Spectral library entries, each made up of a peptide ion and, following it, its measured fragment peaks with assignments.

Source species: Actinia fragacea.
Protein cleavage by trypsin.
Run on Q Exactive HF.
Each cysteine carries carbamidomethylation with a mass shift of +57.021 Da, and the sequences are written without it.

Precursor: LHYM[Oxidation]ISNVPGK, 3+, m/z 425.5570
101.54;9.6 102.05;8.2 110.07;29.2(Imm-H) 120.08;62.7 129.10;56.4(y1-H2O)
130.09;33.0(y1-NH3) 136.07;39.0(Imm-Y) 143.12;10.3 147.08;7.9 147.11;47.9(y1)
155.08;12.7 173.13;9.3 175.12;25.5 183.11;11.3 185.13;22.0
186.12;14.4(y2-H2O) 187.14;10.3 201.12;8.5 204.13;20.8(y2) 210.16;14.2
210.17;42.1 214.10;8.6 217.13;13.7 223.15;17.5(a2) 225.20;31.1
235.13;14.8 237.70;8.4 249.16;10.5 251.12;13.1 251.15;23.4(b2)
253.19;48.8 301.19;100.0(y3) 303.79;8.2 310.17;10.5 320.18;11.6
329.18;8.3 351.67;9.8 352.18;63.7 352.26;11.9 368.33;8.2
393.72;30.1 400.25;12.4(y4) 414.21;29.6(b3) 461.27;11.2 472.33;8.2
476.16;10.4 476.64;8.0 542.30;13.4 561.24;25.9(b4) 575.30;10.2
584.18;8.9 587.91;8.7 589.29;10.9 600.38;11.0 606.30;27.7
607.48;8.4 636.34;26.6 639.35;11.1 674.33;11.4(b5) 685.38;8.5
713.46;12.9 737.39;8.3 915.88;7.9 1121.78;8.3
Est. probability: 99%

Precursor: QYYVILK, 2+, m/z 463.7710
101.07;8.6(a1) 102.05;10.0 110.07;6.4 120.08;9.7 129.07;4.6
129.10;49.2(y1-H2O) 130.09;30.1(y1-NH3) 136.08;100.0(Imm-Y) 147.11;72.6(y1) 158.09;7.4
175.12;21.0 185.16;14.6(internal VI-CO) 186.09;3.5 197.13;4.5 199.18;13.2(internal IL-CO)
201.12;5.6 202.09;3.8 210.78;3.7 210.79;7.7 213.16;10.1(internal VI)
214.12;7.4 217.08;5.0 219.11;4.1 227.17;5.3(internal IL) 229.13;4.0
235.14;13.5(internal YV-CO) 242.19;6.4 245.08;5.3 246.12;10.5 246.15;4.1
247.11;40.7 260.20;39.0(y2) 263.14;18.0(internal YV) 264.13;10.4(a2) 274.12;13.9(b2-H2O)
275.10;4.5(b2-NH3) 312.15;4.0 327.13;4.4(internal YY) 343.17;6.3 357.21;4.2
360.20;28.5 373.28;34.6(y3) 376.22;14.3(internal YVI) 410.17;5.9 426.20;6.1(internal YYV)
437.18;19.2(b3-H2O) 438.16;11.3(b3-NH3) 454.76;15.7(parent-H2O(2+)) 455.19;3.6(b3) 459.26;46.0
466.25;8.0 472.35;21.5(y4) 508.25;9.8 536.25;43.0(b4-H2O) 572.35;11.3
573.35;14.0 574.29;3.5 635.41;18.9(y5) 649.33;24.4(b5-H2O) 703.33;3.6
716.39;9.6 798.47;4.7(y6) 816.41;3.5 817.42;8.7
Est. probability: 99%

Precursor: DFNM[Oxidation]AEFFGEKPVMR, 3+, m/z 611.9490
100.63;8.6 101.07;21.4 102.05;19.5(Imm-E) 104.05;9.1(Imm-M) 110.07;50.5
120.08;83.0(Imm-F) 129.10;43.4 130.06;8.8 130.09;10.0 133.06;16.7
136.08;12.4 147.11;9.9 173.09;9.4(internal AE-CO) 174.25;7.8 175.09;13.1
175.12;18.8(y1) 180.49;7.2 198.09;8.8 199.18;9.2 201.09;7.0(internal AE)
201.12;10.5 221.13;8.8 223.15;16.4 229.12;8.7 230.11;8.4
235.11;100.0(a2) 244.09;11.6 251.15;20.6 262.08;14.1(internal NM[Oxidation]) 298.17;12.5
316.18;8.7 360.41;7.9 377.14;16.1(b3) 404.96;8.4 433.28;8.0
479.26;8.1 482.26;9.7(y8(2+)) 482.76;11.1(y8(2+) iso1) 502.28;63.8(y4) 506.27;19.5
547.30;8.0 555.34;8.8 555.79;24.5(y9(2+)) 569.34;8.3 605.34;12.6
618.33;8.7 620.31;16.4(y10(2+)) 620.81;17.4(y10(2+) iso1) 630.37;10.5(y5) 655.83;30.6(y11(2+))
661.32;9.2 718.42;14.2 754.37;7.8(y13-CH4SO(2+)) 786.37;8.1(y13(2+)) 808.27;7.1
816.43;36.9(y7) 825.37;8.5 847.46;16.1 873.52;12.6 963.50;28.8(y8)
975.52;17.7 1110.56;27.1(y9) 1239.61;12.4(y10) 1686.16;9.2
Est. probability: 99%

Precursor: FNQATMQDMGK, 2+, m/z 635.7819
101.07;36.6(Imm-Q) 102.06;19.1 110.07;70.6 120.08;96.2(Imm-F) 127.09;11.0
129.10;64.0(y1-H2O) 130.06;14.2 130.09;17.3(y1-NH3) 133.04;11.3 136.08;15.5
147.11;43.6(y1) 166.05;35.4 173.13;20.1 175.12;26.3 195.09;17.0
199.18;12.2 201.12;17.0 202.08;13.1 204.13;29.7(y2) 217.10;20.3
227.17;14.6 228.13;27.9 230.08;78.7 235.12;20.1 239.11;23.9
243.11;10.7 244.09;10.9 244.16;12.7 245.09;19.1(b2-NH3) 248.16;25.3
260.19;12.4 262.12;43.4(b2) 272.12;12.9 279.14;27.2 315.16;15.3
335.17;22.0(y3) 343.16;100.0 357.18;31.8 373.15;15.2(b3-NH3) 390.17;16.8(b3)
450.20;15.3(y4) 465.75;15.0 470.28;13.4 496.22;11.5(y9-H2O(2+)) 498.27;15.7
502.30;14.3 553.23;12.5 571.31;22.8 578.26;13.6(y5) 589.32;15.0
627.33;41.0 701.39;40.6 709.30;13.2(y6) 801.47;15.6 810.35;55.3(y7)
812.42;34.0 829.45;62.1 881.38;38.6(y8) 928.52;47.3 932.50;12.3
992.41;25.8(y9-NH3) 1009.43;13.9(y9) 1134.60;15.4 1226.87;11.2
Est. probability: 99%

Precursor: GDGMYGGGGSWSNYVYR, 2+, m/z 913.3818
104.05;7.2(Imm-M) 120.08;24.7 133.06;5.5 136.07;27.6(Imm-Y) 172.07;4.4(internal GGG)
173.05;4.5(b2) 175.12;12.9(y1) 221.08;8.4 221.09;4.6(internal YG) 230.08;37.5(b3)
233.16;7.0 235.11;5.3 248.07;6.9 258.11;3.9 261.16;5.2
267.11;12.1 284.14;4.9 285.12;49.4 297.15;5.8 304.13;5.4
315.16;5.9 324.13;4.0 333.12;8.0(a4) 338.18;18.5(y2) 348.12;6.0
361.12;12.5(b4) 383.20;5.4 393.14;5.5 395.14;5.2 403.16;4.6
437.25;17.2(y3) 438.17;5.4 448.18;16.8 496.18;4.1 505.20;4.7
551.25;5.4 600.31;8.1(y4) 654.29;7.5 657.35;4.4 666.28;9.5
714.35;12.2(y5) 724.82;5.2(y13-NH3(2+)) 765.35;14.3 801.38;31.9(y6) 878.43;9.8
987.46;18.3(y7) 1007.47;10.9 1033.42;6.5 1074.50;14.3(y8) 1131.52;18.5(y9)
1150.65;4.4 1151.64;13.0 1178.53;6.2 1188.54;26.4(y10) 1245.55;36.7(y11)
1285.56;5.8(y12-NH3) 1302.58;100.0(y12) 1303.41;4.6 1307.58;7.5 1399.75;24.4
1435.64;10.3 1458.60;7.7 1465.64;39.9(y13) 1582.70;5.6
Est. probability: 99%